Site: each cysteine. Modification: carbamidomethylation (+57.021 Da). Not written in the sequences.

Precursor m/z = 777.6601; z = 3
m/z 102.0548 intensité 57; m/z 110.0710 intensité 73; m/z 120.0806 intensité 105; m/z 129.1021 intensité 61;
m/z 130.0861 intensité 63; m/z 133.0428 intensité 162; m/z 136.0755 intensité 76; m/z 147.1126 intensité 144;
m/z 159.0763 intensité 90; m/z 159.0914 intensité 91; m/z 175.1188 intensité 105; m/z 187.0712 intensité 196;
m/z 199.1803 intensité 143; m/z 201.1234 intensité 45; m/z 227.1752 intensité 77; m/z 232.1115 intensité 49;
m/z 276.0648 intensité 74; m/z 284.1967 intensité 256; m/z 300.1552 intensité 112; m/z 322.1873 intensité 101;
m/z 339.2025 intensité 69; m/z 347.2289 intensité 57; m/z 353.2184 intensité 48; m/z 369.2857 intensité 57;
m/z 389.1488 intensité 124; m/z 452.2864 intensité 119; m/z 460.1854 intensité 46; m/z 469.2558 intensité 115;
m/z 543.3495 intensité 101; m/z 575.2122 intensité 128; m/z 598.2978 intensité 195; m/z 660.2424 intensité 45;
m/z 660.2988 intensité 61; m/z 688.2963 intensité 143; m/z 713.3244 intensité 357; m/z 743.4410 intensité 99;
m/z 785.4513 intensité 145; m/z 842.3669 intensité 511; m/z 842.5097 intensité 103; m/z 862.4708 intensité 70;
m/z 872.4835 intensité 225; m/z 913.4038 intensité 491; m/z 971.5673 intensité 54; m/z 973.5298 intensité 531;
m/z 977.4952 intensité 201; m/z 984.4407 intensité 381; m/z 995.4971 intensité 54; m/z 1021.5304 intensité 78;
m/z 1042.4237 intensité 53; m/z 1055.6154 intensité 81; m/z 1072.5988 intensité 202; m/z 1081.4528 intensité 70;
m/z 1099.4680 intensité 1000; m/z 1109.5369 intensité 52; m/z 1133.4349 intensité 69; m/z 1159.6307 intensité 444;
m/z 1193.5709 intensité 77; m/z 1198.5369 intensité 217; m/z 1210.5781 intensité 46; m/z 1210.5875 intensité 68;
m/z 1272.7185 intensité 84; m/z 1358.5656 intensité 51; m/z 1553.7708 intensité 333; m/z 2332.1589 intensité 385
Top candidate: GEICDINGNCVDAAEDEFFR
Conf.: confident, 99%
Lower-ranked matches: none found
Formula: C96H143N27O37S2
Calculated mass: 2329.9580 Da
Precursor error: +0.2 ppm
Explained intensity: 50%
Backbone bonds with an ion: 16 of 19
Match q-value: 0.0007
Precursor neutral mass: 2329.958 Da
Order not fixed by the main ion series: G1-E2, N7-N9
Ion assignments:
y1: 175.1188
y2: 322.1873
y3: 469.2558
y4: 598.2978
y5: 713.3244
y6: 842.3669
y7: 913.4038
y8: 984.4407
y9: 1099.4680
y10: 1198.5369
y11: 1358.5656
b2: 187.0712
b3: 300.1552
b4: 460.1854
b5: 575.2122
b6: 688.2963
b10: 1133.4349
y9-H2O: 1081.4528
a2: 159.0763
a6: 660.2988
CD internal: 276.0648
ICD internal: 389.1488
immonium E: 102.0548
immonium F: 120.0806
immonium C(cam): 133.0428

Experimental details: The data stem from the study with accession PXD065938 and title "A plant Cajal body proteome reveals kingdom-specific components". Sample organism: Nicotiana benthamiana. The sample: material: leaf nuclear fractions and isolated Cajal bodies; extract: fluorescence-activated sorted nuclei and particles, crosslink reversed; method: label-free, Orbitrap Exploris 480, top20 HCD; pooled peak list. The digesting enzyme was trypsin. Charge deconvolution was applied to those fragments whose charge was readable.